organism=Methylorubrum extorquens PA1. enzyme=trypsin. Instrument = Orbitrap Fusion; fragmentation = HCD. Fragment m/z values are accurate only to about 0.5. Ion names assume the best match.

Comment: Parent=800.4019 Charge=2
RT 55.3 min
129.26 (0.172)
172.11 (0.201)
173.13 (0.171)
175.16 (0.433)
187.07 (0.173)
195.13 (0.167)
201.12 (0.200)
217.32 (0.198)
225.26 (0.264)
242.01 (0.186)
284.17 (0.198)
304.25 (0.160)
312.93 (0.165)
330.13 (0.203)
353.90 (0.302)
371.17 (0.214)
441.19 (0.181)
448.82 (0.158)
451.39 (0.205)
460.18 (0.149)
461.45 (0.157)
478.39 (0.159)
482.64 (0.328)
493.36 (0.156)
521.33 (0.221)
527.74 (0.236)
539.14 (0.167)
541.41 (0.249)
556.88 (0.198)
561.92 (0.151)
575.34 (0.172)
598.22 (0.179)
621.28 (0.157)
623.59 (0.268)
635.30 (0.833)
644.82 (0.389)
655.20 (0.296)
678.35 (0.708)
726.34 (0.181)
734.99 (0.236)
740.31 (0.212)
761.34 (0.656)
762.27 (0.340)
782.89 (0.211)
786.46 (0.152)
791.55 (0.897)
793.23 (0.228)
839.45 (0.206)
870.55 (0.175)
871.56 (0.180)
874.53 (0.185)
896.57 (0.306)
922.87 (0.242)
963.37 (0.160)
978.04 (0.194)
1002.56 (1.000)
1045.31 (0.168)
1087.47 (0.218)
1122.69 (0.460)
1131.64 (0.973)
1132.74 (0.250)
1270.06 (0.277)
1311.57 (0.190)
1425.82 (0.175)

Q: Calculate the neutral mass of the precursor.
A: 1598.789 Da. Working: subtract the proton mass 1.00728 from the m/z, then multiply by 2.

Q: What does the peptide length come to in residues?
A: It has 13 residues.

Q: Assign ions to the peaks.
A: y1 (175.16), a2 (217.32), a3 (304.25), a4 (441.19), b4-H2O (451.39), y5 (575.34), b5 (598.22), y10 2+ (635.30), y11 2+ (678.35), b6 (726.34), y12 2+ (734.99), y6 (761.34), y6 isotope (762.27), p-H2O 2+ (791.55), b7 (839.45), y7 (874.53), y8 (1002.56), y9 (1131.64), y9 isotope (1132.74), b12 (1425.82)

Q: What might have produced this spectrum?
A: MLSHEQIWTAIDR - near certain

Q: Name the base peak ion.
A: The peak at m/z 1002.56 is assigned to y8, which represents the last 8 residues (QIWTAIDR), charge 1+.

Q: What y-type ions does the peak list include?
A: y1, y5, y6, y7, y8, y9, y10, y11 and y12.

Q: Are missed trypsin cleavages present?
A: The peptide contains none.

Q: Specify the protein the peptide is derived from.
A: DNA-binding protein (BK022_08630, A0A1S1P7D0), residues 1 to 13.